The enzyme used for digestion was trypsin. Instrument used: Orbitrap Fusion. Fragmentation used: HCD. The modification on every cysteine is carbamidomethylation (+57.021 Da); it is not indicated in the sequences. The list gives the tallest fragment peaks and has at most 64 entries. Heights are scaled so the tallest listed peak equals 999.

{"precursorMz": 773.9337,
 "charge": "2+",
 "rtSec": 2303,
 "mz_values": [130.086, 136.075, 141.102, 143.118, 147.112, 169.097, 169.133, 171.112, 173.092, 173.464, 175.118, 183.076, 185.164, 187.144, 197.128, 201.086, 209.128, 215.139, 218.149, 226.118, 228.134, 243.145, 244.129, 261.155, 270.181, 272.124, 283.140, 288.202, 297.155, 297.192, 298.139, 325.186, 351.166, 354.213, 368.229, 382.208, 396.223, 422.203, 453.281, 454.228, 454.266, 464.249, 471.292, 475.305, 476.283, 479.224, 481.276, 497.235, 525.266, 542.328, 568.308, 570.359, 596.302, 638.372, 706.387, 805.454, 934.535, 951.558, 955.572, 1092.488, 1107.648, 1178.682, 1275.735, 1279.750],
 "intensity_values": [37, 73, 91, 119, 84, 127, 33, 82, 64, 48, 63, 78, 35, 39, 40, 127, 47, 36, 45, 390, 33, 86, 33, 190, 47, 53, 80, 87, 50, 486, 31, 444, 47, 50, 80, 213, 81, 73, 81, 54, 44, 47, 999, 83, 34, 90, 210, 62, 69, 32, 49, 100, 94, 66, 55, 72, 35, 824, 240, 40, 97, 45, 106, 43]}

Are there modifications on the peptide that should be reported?
No, nothing to report.

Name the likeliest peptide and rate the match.
EAAPAGVPANVVPINK (confidence 99%)

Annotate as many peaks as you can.
y4 (471.292); y9 (951.558); PIN internal (325.186); PAG internal (226.118); VPAN internal (382.208); PANVV internal (481.276); y2 (261.155); b2 (201.086); AP internal (169.097); y13 (1275.735); y5 (570.359); y11 (1107.648); b7 (596.302); AP-CO internal (141.102); b6-H2O (479.224); y2-H2O (243.145); y1 (147.112); y4-H2O (453.281); PAN internal (283.140); b2-H2O (183.076); b5-H2O (422.203); y13++ (638.372); a2 (173.092); b6 (497.235); b3 (272.124); APAG internal (297.155); a7 (568.308); b4-H2O (351.166); y12 (1178.682); y4-NH3 (454.266); VP internal (197.128); y1-NH3 (130.086); y9-NH3 (934.535); y9++ (476.283); a3 (244.129); IN internal (228.134); VP-CO internal (169.133)

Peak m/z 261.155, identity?
At m/z 261.155: y2, corresponding to the last 2 residues (NK), charge 1+.

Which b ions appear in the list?
b2, b3, b6 and b7.

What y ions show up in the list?
y1, y2, y4, y5, y9, y11, y12 and y13.